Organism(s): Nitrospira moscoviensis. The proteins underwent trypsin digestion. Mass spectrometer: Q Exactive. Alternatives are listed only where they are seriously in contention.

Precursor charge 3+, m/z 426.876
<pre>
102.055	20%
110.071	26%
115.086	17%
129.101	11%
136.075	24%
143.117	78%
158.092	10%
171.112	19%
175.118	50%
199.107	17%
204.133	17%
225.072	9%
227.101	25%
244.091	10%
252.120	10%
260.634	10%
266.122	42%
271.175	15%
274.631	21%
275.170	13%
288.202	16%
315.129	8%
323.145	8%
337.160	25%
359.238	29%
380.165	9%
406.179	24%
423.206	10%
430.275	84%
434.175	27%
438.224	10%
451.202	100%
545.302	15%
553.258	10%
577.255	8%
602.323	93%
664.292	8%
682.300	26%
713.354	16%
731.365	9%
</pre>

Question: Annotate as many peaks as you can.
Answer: imm. E = 102.06, imm. H = 110.07, y1-NH3 = 158.09, y1 = 175.12, internal PE-CO = 199.11, internal PE = 227.10, internal GDA = 244.09, b3 = 266.12, y2-NH3 = 271.18, b6++ = 274.63, y2 = 288.20, internal GDAA = 315.13, internal HAN = 323.15, b4 = 337.16, y3 = 359.24, internal GHAN = 380.17, a5 = 423.21, y4 = 430.28, b5-NH3 = 434.18, b5 = 451.20, y5 = 545.30, y6 = 602.32, y7-H2O = 713.35, y7 = 731.37

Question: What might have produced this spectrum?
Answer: AGHANPEGDAALR [99%]